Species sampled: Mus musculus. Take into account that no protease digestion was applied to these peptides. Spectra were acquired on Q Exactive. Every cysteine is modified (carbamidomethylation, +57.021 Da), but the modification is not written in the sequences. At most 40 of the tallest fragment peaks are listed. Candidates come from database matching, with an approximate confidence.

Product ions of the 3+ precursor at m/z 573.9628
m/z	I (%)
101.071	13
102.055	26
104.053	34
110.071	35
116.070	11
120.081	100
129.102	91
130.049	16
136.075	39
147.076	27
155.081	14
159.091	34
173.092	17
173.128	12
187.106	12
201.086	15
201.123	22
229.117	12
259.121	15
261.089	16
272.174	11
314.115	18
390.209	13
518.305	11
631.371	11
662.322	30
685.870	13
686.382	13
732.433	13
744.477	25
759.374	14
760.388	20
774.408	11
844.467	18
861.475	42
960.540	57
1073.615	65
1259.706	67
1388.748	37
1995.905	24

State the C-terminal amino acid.
Q, that is, glutamine.

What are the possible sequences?
1. EAMEWLVETLKSRQ 0.99

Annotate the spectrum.
101.071 (imm(Q)), 102.055 (a1), 104.053 (imm(M)), 130.049 (y1-NH3), 147.076 (y1), 159.091 (imm(W)), 173.092 (a2), 201.086 (b2), 201.123 (VE-CO internal), 229.117 (VE internal), 261.089 (ME internal), 314.115 (b3-H2O), 390.209 (y3), 518.305 (y4), 685.870 (y11-H2O^2+), 732.433 (y6), 861.475 (y7), 960.540 (y8), 1073.615 (y9), 1259.706 (y10), 1388.748 (y11)

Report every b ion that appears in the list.
b2.

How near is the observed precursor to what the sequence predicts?
Error in ppm: +0.2 (calculated m/z 573.9627).